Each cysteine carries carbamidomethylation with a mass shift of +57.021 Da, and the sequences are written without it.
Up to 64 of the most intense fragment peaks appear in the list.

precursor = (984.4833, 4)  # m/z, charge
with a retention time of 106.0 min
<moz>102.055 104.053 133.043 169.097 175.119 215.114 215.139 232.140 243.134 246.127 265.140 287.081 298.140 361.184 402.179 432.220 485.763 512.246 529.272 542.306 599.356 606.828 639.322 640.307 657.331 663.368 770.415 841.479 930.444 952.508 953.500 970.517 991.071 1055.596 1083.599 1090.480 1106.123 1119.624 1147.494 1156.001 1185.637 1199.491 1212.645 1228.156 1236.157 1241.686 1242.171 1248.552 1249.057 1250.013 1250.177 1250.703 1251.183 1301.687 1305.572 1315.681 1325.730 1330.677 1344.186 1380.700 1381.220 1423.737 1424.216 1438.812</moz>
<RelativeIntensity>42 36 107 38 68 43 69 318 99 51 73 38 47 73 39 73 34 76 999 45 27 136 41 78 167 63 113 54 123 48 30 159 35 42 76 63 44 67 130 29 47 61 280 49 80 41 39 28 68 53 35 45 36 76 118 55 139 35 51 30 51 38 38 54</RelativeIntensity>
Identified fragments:
175.12  y1+
232.14  y2+
361.18  y3+
432.22  y4+
529.27  y5+
265.14  y5++
657.33  y6+
770.42  y7+
930.44  y8+
1090.48  y9+
1147.49  y10+
1248.55  y11+
1305.57  y12+
1156.00  y20++
1249.06  y22++
243.13  b2+
599.36  b5+
841.48  b7+
970.52  b8+
485.76  b8++
1083.60  b9+
542.31  b9++
1212.65  b10+
606.83  b10++
1325.73  b11+
663.37  b11++
1438.81  b12+
991.07  b17++
1055.60  b18++
1119.62  b19++
1315.68  b22++
1344.19  b23++
215.11  y2-NH3+
512.25  y5-NH3+
639.32  y6-H2O+
640.31  y6-NH3+
952.51  b8-H2O+
953.50  b8-NH3+
102.06  a1+
215.14  a2+
169.10  int(PA)
298.14  int(PAE)
402.18  int(CLQ)
104.05  imm. M
133.04  imm. C(cam)
Candidate: ELLSRLEELELLVSSLREQCTMGTGCCLQPAEGR
Assignment confidence: 99%
Close rivals: none found
PTMs: only the fixed ones
Chemical formula: C162H276N48O57S4
Monoisotopic mass: 3933.9057 Da
Explained intensity: 84%
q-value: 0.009
Protein: Tenascin (Tnc, Q80YX1)
Protein positions: 121-154
Organism: Mus musculus

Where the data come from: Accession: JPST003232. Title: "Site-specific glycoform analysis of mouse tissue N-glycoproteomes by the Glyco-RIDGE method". Source species: Mus musculus. The sample: material: stomach. Protease used: trypsin. Data acquired on LTQ Orbitrap Velos.